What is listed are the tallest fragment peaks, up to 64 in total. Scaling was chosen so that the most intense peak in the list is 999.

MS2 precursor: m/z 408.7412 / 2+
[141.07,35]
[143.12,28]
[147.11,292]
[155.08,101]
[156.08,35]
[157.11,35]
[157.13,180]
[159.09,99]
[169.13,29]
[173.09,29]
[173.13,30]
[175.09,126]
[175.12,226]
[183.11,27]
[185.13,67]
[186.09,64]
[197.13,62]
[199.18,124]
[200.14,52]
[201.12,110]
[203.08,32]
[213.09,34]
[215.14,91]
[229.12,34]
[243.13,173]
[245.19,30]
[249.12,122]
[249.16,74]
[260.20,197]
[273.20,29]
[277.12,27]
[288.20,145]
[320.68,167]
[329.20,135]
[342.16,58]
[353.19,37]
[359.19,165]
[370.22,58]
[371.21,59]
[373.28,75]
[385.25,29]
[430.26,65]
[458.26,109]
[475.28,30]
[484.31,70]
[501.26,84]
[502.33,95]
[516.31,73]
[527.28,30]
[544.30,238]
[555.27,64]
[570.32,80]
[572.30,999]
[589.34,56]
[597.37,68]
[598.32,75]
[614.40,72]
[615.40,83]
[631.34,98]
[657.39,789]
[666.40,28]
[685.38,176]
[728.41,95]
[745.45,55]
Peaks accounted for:
y2 +LL	245.19
y5 +RVN	614.40
b2 +AM	203.08
b3 +R	359.19
b4 +V	458.26
b5 +N	572.30
b6 +L	685.38
y5-NH3	597.37
y6-NH3	728.41
b3-NH3	342.16
b5-NH3	555.27
a2	175.09
a4	430.26
a5	544.30
a6	657.39
int(RVN)	370.22
int(MRVN)	501.26
Ranked matches:
- AMRVNLL (0.99)
Mods: none; Formula: C35H65N11O9S; Share of listed intensity explained: 46%; Cleavages seen: 5 of 6; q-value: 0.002; Species: Equus caballus; Order taken from the database: A1-M2

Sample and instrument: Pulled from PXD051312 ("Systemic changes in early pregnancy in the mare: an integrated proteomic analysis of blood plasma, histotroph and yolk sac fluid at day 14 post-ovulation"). Biological source: Equus caballus. Proteins were subjected to digestion with trypsin. Fragmentation type: HCD.